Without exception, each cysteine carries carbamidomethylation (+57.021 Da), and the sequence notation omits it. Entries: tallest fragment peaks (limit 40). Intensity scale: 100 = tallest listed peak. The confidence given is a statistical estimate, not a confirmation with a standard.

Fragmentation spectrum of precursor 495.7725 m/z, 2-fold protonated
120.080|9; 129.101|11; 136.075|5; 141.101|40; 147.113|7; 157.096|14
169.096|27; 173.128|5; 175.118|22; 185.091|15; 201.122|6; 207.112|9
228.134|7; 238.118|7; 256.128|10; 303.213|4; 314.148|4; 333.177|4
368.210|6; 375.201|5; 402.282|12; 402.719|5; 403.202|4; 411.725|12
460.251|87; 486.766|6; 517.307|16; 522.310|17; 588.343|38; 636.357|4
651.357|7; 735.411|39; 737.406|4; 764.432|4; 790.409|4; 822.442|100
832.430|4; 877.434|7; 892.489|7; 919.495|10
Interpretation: APSFADVKR - 99%
Elemental formula: C44H71N13O13
Calculated monoisotopic mass: 989.5294 Da
Share of listed intensity explained: 81%
Backbone bonds with an ion: 8 of 8
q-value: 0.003
Species: Caenorhabditis elegans
Specificity: one end was not made by the enzyme
Residues the ladder does not order: none
Marked peaks:
120.080|9 (immonium F); 129.101|11 (n/a); 136.075|5 (n/a); 141.101|40 (a2); 147.113|7 (n/a); 157.096|14 (int PS-CO)
169.096|27 (b2); 173.128|5 (n/a); 175.118|22 (y1); 185.091|15 (int PS); 201.122|6 (n/a); 207.112|9 (n/a)
228.134|7 (a3); 238.118|7 (b3-H2O); 256.128|10 (b3); 303.213|4 (y2); 314.148|4 (n/a); 333.177|4 (n/a)
368.210|6 (y6++); 375.201|5 (n/a); 402.282|12 (y3); 402.719|5 (y7-H2O++); 403.202|4 (n/a); 411.725|12 (y7++)
460.251|87 (y8++); 486.766|6 (precursor-H2O++); 517.307|16 (y4); 522.310|17 (n/a); 588.343|38 (y5); 636.357|4 (n/a)
651.357|7 (n/a); 735.411|39 (y6); 737.406|4 (n/a); 764.432|4 (n/a); 790.409|4 (n/a); 822.442|100 (y7)
832.430|4 (n/a); 877.434|7 (n/a); 892.489|7 (n/a); 919.495|10 (y8)

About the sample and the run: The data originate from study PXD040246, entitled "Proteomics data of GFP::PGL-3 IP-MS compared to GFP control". The sample was obtained from Caenorhabditis elegans. Recorded for this sample: material: embryos; treatment: heat stress (26 °C); extract: GFP-Trap immunoprecipitation. The enzyme used for digestion was trypsin. Instrument and fragmentation method: Orbitrap Exploris 480, HCD.